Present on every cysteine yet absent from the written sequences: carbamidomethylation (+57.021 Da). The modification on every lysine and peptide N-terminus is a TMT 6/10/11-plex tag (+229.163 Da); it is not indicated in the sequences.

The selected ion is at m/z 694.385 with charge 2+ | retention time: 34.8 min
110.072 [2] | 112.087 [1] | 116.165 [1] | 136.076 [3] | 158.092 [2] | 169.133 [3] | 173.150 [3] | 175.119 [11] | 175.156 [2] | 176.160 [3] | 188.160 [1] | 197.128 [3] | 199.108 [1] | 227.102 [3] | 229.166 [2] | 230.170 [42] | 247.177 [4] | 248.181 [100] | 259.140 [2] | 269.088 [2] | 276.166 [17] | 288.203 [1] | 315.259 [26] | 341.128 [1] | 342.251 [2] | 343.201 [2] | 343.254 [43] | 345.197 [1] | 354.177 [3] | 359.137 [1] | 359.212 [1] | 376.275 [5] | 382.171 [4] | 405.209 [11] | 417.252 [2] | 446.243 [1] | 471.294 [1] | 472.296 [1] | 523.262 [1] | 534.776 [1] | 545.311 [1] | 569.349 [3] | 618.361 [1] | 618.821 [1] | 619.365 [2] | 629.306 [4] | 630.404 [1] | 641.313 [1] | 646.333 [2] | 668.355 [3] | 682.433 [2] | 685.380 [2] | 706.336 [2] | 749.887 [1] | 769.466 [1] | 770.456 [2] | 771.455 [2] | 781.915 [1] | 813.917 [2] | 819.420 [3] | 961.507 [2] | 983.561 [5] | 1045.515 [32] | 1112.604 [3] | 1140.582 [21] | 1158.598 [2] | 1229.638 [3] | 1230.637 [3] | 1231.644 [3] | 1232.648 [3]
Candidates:
#1 IPEISVDETR [0.99]
Chemical formula: C57[13C]4H103N14[15N]O21
Calculated monoisotopic mass: 1386.7557 Da
Explained intensity: 49%
Bonds covered: 7 of 9
Protein: DUF2336 domain-containing protein (E8L03_01560, A0ABX6NDM9)
Protein positions: 241-250
Protein's organism: Oceanidesulfovibrio marinus
Fragment ions: {"b1": 343.254, "cleaved tag": 230.170, "y9": 1045.515, "a1": 315.259, "y2": 276.166, "y1": 175.119, "y3": 405.209, "b7": 983.561, "b8": 1112.604, "y7": 819.420, "b3": 569.349, "precursor-H2O^2": 685.380, "y1-NH3": 158.092, "y2-NH3": 259.140, "y6": 706.336, "b4": 682.433, "b5": 769.466, "internal PEISVD": 641.313, "y9^2": 523.262, "imm(R-NH3)": 112.087}

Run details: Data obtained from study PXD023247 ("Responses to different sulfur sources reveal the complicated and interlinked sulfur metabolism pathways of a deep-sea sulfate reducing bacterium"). The sample was obtained from Oceanidesulfovibrio marinus. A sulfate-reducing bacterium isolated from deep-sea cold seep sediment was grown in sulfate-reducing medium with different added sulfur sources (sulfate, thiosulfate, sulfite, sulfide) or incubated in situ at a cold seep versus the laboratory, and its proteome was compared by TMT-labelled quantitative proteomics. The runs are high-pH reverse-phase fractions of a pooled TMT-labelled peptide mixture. Proteins were digested with trypsin. The mass spectrometer used was Q Exactive Plus, with HCD as the fragmentation method.